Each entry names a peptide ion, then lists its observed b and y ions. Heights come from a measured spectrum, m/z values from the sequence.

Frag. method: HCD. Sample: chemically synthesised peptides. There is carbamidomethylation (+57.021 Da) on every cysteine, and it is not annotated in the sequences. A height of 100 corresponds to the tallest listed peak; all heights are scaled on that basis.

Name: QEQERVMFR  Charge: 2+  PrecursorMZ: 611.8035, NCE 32
(175.119 100) [y1+],
(258.108 24) [b2+],
(322.187 25) [y2+],
(336.159 3) [b5++],
(354.702 32) [y5++],
(385.693 3) [b6++],
(386.167 6) [b3+],
(419.224 4) [y6++],
(451.213 4) [b7++],
(453.228 39) [y3+],
(483.253 71) [y7++],
(515.210 2) [b4+],
(524.748 4) [b8++],
(547.774 13) [y8++],
(552.296 41) [y4+],
(671.311 6) [b5+],
(708.397 10) [y5+],
(770.379 4) [b6+],
(901.420 17) [b7+],
(1048.488 29) [b8+],
(1094.541 2) [y8+]

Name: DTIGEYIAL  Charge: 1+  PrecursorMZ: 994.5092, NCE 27
(203.139 9) [y2+],
(217.082 5) [b2+],
(330.166 14) [b3+],
(387.187 12) [b4+],
(479.286 7) [y4+],
(516.230 61) [b5+],
(679.293 100) [b6+],
(792.377 34) [b7+],
(863.415 17) [b8+]

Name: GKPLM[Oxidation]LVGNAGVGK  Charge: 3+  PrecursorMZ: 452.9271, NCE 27
(147.113 3) [y1+],
(186.124 22) [b2+],
(204.134 13) [y2+],
(272.152 14) [b5++],
(273.156 1) [y6++],
(303.203 5) [y3+],
(328.694 7) [b6++],
(351.201 3) [y8++],
(360.224 15) [y4+],
(378.228 1) [b7++],
(396.261 5) [b4+],
(431.261 12) [y5+],
(543.296 19) [b5+],
(545.304 11) [y6+],
(586.329 11) [y12++],
(602.326 100) [y7+],
(656.380 29) [b6+],
(701.394 15) [y8+],
(755.448 2) [b7+],
(812.470 1) [b8+],
(814.478 8) [y9+],
(961.514 1) [y10+]

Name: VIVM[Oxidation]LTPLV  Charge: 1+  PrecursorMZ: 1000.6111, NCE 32
(213.160 30) [b2+],
(231.170 7) [y2+],
(312.228 45) [b3+],
(328.223 58) [y3+],
(429.271 26) [y4+],
(459.264 100) [b4+],
(572.348 44) [b5+],
(673.395 38) [b6+],
(689.390 1) [y6+],
(770.448 7) [b7+],
(883.532 3) [b8+]

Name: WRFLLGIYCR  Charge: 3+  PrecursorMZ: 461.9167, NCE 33
(175.119 25) [y1+],
(249.610 7) [y3++],
(335.150 23) [y2+],
(343.188 12) [b2+],
(490.256 15) [b3+],
(498.213 100) [y3+],
(599.332 4) [y9++],
(603.340 44) [b4+],
(611.297 14) [y4+],
(668.318 77) [y5+],
(716.424 10) [b5+],
(773.446 52) [b6+],
(781.403 8) [y6+],
(886.530 5) [b7+]

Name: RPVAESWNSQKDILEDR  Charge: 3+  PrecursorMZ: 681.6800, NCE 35
(175.119 81) [y1+],
(254.161 6) [b2+],
(290.146 28) [y2+],
(320.674 2) [b6++],
(353.230 8) [b3+],
(413.714 3) [b7++],
(419.188 16) [y3+],
(424.267 10) [b4+],
(444.743 5) [y7++],
(470.735 8) [b8++],
(514.251 13) [b9++],
(532.273 50) [y4+],
(552.288 7) [y9++],
(553.309 34) [b5+],
(609.310 6) [y10++],
(640.341 61) [b6+],
(642.328 2) [b11++],
(645.357 79) [y5+],
(699.842 25) [b12++],
(745.865 3) [y12++],
(756.384 4) [b13++],
(760.384 100) [y6+],
(826.421 41) [b7+],
(888.479 53) [y7+],
(895.439 3) [y15++],
(934.961 3) [b16++],
(940.464 33) [b8+],
(1016.537 12) [y8+],
(1027.496 18) [b9+],
(1103.569 16) [y9+],
(1155.554 14) [b10+],
(1217.612 10) [y10+]

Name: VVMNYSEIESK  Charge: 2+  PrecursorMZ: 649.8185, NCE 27
(147.113 6) [y1+],
(199.144 40) [b2+],
(234.145 16) [y2+],
(330.185 3) [b3+],
(363.187 6) [y3+],
(444.228 4) [b4+],
(476.271 10) [y4+],
(485.230 2) [y8++],
(550.750 10) [y9++],
(600.284 3) [y10++],
(605.314 5) [y5+],
(607.291 3) [b5+],
(692.346 26) [y6+],
(855.409 26) [y7+],
(969.452 47) [y8+],
(1100.493 100) [y9+],
(1199.561 9) [y10+]

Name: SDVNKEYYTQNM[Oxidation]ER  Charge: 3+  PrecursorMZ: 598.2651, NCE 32
(175.119 23) [y1+],
(203.066 48) [b2+],
(283.124 3) [y4++],
(302.135 11) [b3+],
(304.162 11) [y2+],
(337.161 3) [b6++],
(347.153 6) [y5++],
(397.677 11) [y6++],
(416.178 9) [b4+],
(418.693 3) [b7++],
(451.197 19) [y3+],
(479.208 1) [y7++],
(500.225 2) [b8++],
(544.273 10) [b5+],
(550.748 7) [b9++],
(565.240 100) [y4+],
(671.799 3) [b11++],
(673.315 41) [b6+],
(689.309 14) [y10++],
(693.298 57) [y5+],
(746.330 17) [y11++],
(794.346 64) [y6+],
(795.865 14) [y12++],
(836.378 72) [b7+],
(853.378 5) [y13++],
(957.409 16) [y7+],
(999.442 20) [b8+],
(1100.490 3) [b9+],
(1120.473 12) [y8+],
(1249.515 9) [y9+]

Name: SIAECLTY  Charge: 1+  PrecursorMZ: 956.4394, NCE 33
(201.123 84) [b2+],
(272.160 100) [b3+],
(283.129 35) [y2+],
(401.203 83) [b4+],
(556.244 12) [y4+],
(561.234 46) [b5+],
(674.318 9) [b6+],
(775.365 6) [b7+]

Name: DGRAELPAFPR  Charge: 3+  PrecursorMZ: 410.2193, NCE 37
(173.056 1) [b2+],
(175.119 23) [y1+],
(265.122 2) [b5++],
(272.172 28) [y2+],
(294.169 11) [y5++],
(329.157 15) [b3+],
(400.194 13) [b4+],
(419.240 32) [y3+],
(490.277 73) [y4+],
(529.237 100) [b5+],
(587.330 52) [y5+],
(642.321 24) [b6+],
(810.410 2) [b8+]

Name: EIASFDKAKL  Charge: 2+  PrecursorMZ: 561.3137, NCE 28
(243.134 40) [b2+],
(260.197 10) [y2+],
(314.171 7) [b3+],
(361.216 5) [y6++],
(401.203 2) [b4+],
(404.732 19) [y7++],
(440.250 42) [y8++],
(459.329 16) [y4+],
(496.792 9) [y9++],
(574.356 30) [y5+],
(721.424 31) [y6+],
(808.456 49) [y7+],
(879.493 100) [y8+]